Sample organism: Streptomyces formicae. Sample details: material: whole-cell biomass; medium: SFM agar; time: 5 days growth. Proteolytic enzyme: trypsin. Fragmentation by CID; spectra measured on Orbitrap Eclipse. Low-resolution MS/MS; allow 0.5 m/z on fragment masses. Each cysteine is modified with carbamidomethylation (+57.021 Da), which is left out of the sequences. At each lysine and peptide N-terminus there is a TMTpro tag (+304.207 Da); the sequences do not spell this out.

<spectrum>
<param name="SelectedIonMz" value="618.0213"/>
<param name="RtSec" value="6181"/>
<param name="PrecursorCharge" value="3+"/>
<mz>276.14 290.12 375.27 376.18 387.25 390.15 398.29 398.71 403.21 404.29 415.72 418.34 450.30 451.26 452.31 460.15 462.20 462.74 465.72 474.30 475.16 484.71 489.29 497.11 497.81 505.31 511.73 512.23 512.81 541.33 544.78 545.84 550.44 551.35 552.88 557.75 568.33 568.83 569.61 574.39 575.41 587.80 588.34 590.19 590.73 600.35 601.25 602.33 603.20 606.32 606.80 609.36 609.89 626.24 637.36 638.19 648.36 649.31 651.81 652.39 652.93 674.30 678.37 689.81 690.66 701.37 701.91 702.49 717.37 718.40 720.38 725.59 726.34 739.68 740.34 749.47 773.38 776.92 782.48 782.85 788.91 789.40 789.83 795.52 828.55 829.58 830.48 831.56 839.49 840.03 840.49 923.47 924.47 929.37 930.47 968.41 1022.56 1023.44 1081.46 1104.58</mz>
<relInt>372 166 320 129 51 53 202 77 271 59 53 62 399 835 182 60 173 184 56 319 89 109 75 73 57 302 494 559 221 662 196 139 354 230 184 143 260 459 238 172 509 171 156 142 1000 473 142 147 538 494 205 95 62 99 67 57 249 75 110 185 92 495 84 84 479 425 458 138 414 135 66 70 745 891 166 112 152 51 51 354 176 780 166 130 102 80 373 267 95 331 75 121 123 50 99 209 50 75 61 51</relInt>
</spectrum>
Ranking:
* TEIFQVLDQVVTR - 90%
Mass error: -0.3 ppm; Backbone bonds with an ion: 10 of 12; Measured neutral mass: 1851.042 Da; Residues whose order the peaks leave open: T1-I3
Fragment matches:
y2 276.14
y3 375.27
y4 474.30
y5 602.33
y6 717.37
y7 830.48
y7^2 415.72
y8 929.37
y10^2 603.20
b3 648.36
b4 795.52
b5 923.47
b6 1022.56
b6^2 512.23
b7^2 568.83
b8^2 626.24
b9^2 689.81
b10^2 739.68
b11^2 789.40
b12^2 839.49
y4 13C 475.16
b3 13C 649.31
y6 13C 718.40